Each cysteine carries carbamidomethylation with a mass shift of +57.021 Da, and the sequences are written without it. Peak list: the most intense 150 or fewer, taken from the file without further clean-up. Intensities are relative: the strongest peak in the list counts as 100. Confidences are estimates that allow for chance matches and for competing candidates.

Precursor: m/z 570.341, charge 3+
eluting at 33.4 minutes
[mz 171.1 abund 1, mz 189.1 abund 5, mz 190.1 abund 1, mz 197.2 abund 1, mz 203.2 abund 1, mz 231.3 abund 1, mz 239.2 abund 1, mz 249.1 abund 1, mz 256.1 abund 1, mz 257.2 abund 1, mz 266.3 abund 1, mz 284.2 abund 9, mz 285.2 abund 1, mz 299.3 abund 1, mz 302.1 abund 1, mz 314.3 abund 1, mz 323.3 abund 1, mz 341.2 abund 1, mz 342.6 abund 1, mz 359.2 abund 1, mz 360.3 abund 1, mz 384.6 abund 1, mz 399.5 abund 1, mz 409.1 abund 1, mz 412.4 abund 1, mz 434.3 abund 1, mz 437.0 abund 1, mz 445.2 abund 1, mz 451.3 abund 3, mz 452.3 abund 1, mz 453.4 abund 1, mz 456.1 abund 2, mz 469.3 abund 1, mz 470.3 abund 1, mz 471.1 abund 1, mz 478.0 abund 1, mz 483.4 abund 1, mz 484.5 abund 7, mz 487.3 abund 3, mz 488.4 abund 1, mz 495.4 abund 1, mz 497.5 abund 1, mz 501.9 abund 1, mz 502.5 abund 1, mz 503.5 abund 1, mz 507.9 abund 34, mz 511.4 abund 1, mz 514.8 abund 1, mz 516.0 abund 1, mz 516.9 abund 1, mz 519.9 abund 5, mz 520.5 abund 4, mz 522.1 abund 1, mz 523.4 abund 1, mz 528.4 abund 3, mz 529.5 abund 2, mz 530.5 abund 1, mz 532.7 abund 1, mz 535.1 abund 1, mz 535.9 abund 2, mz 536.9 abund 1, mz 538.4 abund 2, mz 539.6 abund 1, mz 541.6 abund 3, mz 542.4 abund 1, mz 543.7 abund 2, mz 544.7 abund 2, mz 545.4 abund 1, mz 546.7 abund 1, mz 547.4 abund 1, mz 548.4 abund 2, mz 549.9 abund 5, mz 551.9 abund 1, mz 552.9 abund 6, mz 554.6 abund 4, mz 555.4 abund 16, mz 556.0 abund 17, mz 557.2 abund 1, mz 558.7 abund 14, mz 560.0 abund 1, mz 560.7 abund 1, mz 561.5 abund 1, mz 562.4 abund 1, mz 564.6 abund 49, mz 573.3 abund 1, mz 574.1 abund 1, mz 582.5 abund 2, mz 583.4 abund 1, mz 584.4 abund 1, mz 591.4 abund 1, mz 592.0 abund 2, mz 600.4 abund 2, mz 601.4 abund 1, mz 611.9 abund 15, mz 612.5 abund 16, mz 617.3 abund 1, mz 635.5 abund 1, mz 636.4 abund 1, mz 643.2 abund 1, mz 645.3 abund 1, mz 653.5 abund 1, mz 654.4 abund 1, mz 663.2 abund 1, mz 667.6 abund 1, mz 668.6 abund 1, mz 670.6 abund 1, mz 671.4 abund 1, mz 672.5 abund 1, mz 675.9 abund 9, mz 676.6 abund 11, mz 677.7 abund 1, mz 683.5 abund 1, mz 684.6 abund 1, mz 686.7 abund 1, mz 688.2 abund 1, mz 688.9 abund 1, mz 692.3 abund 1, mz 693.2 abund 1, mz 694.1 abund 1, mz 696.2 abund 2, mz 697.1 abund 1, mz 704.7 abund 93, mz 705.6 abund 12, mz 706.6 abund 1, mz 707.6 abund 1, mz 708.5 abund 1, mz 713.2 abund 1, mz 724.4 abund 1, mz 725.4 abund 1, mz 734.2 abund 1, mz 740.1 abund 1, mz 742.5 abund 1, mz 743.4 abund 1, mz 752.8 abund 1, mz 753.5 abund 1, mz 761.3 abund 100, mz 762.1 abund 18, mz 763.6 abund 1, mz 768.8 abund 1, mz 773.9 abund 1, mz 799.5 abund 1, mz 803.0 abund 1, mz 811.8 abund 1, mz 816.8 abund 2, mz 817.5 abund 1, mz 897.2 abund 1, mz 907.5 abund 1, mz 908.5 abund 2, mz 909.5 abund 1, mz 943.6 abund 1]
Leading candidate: STLGQIAAGLLRPVQGK, probability 0.99
Modifications: none
Formula: C75H133N23O22
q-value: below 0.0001
Residues the ladder does not order: G9-R12, P13-K17
Peak annotations:
y5: 528.4
y9++: 484.5
y10++: 519.9
y11++: 555.4
y12++: 611.9
y13++: 675.9
y13+++: 451.3
y14++: 704.7
y15++: 761.3
y15+++: 507.9
y16+++: 541.6
b2: 189.1
b5: 487.3
b6: 600.4
b3-H2O: 284.2
precursor-H2O+++: 564.6
b5 M+1: 488.4
y5 M+1: 529.5
b6 M+1: 601.4

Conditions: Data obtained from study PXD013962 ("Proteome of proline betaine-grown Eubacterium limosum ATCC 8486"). Sample origin: Eubacterium limosum. Recorded for this sample: strain: ATCC 8486; material: cells; medium: defined medium with 50 mM proline betaine; treatment: growth substrate proline betaine. Protein cleavage by trypsin. Data acquired on Orbitrap Fusion. Fragment tolerance: 0.5 m/z.